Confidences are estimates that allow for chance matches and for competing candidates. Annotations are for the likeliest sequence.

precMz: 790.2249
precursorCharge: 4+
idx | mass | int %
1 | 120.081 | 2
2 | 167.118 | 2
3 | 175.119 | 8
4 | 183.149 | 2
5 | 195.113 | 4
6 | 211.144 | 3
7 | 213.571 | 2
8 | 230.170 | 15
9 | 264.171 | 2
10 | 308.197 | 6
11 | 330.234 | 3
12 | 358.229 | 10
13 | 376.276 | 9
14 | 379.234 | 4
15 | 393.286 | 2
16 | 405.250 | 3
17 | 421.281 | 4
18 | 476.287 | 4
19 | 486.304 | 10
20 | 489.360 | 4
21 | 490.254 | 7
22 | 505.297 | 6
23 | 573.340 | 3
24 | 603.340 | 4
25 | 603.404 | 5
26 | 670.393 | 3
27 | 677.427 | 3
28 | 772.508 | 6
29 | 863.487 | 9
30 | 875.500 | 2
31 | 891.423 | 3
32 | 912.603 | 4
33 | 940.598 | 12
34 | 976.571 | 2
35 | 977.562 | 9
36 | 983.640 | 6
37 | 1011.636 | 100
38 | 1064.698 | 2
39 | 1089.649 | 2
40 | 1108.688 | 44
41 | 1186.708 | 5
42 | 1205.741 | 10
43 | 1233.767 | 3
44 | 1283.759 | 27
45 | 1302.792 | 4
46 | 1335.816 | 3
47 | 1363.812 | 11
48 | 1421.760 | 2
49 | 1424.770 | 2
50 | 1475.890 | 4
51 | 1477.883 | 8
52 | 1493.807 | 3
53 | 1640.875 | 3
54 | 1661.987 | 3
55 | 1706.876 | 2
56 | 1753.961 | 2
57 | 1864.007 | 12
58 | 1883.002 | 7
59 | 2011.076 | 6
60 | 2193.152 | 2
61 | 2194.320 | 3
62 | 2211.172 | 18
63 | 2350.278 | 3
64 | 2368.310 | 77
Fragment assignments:
  376.28 y1
  489.36 y2
  603.40 y3
  863.49 y5
  976.57 y6
  1089.65 y7
  1186.71 y8
  1283.76 y9
  1661.99 y13
  772.51 b4
  940.60 b6
  1011.64 b7
  1108.69 b8
  1205.74 b9
  1302.79 b10
  912.60 a6
  983.64 a7
  167.12 internal-PP-CO
  183.15 internal-PL-CO
  195.11 internal-PP
  211.14 internal-PL
  308.20 internal-PPL
  379.23 internal-PPLA
  405.25 internal-PPPL
  421.28 internal-PPLI
  476.29 internal-PPPLA
  573.34 internal-PPPPLA
  230.17 cleaved tag
Likeliest peptide: [TMT6plex]-K[TMT6plex]GGAPAAPPPPPPPLAPPLIMENLK[TMT6plex]
Certainty: 99%
Modifications: a TMT 6/10/11-plex tag on the N-terminus, a TMT 6/10/11-plex tag on K1 and a TMT 6/10/11-plex tag on K25
Formula: C140[13C]12H248N31[15N]3O35S
Backbone bonds with an ion: 15 of 24
Protein match: Leiomodin-1 (LMOD1, P29536)
Organism: Homo sapiens
Neutral mass: 3156.870 Da

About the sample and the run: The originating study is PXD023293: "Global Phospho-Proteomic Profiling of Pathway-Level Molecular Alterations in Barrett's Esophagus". Sample organism: Homo sapiens. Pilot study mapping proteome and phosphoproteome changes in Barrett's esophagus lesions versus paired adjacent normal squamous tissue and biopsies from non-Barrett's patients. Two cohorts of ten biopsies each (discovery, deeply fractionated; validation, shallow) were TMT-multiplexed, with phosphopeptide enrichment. Conditions of this sample: material: esophageal biopsy; multiplexed: Barrett's esophagus, paired adjacent normal and non-Barrett's control biopsies. The sample was digested using trypsin. The spectra were recorded on Q Exactive HF-X. The peak lists were processed by MaxQuant, which moves fragments of known charge to their 1+ m/z.